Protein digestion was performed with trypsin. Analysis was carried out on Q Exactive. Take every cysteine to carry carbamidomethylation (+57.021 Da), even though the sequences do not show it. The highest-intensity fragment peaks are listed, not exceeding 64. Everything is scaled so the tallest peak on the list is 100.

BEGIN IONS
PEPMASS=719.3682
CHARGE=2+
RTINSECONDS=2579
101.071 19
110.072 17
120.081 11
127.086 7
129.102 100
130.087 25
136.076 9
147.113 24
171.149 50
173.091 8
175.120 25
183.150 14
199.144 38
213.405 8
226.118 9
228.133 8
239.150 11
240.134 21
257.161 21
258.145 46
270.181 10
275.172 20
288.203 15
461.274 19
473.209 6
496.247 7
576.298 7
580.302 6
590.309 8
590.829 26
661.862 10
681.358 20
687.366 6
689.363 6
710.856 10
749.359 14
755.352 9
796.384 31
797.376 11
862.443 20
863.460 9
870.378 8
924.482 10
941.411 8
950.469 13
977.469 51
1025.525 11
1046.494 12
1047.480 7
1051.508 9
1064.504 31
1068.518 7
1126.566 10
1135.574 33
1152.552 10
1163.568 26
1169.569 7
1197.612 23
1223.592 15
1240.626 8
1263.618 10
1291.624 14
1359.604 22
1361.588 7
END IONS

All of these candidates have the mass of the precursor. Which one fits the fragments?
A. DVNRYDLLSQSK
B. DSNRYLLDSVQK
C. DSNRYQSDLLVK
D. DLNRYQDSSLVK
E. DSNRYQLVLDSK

Choice B (DSNRYLLDSVQK). Matching the b and y ions to the spectrum gives 3 for A, 12 for B, 4 for C, 3 for D and 4 for E.

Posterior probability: 99%
Annotated peaks: y1 = 147.113; y2 = 275.172; y4 = 461.274; y5 = 576.298; y11++ = 661.862; b4 = 473.209; b6 = 749.359; b7 = 862.443; b8 = 977.469; b9 = 1064.504; b10 = 1163.568; b11 = 1291.624; y1-H2O = 129.102; y1-NH3 = 130.087; y2-H2O = 257.161; y2-NH3 = 258.145; b9-H2O = 1046.494; b9-NH3 = 1047.480; a10 = 1135.574; p-NH3++ = 710.856; immonium Q = 101.071; immonium Y = 136.076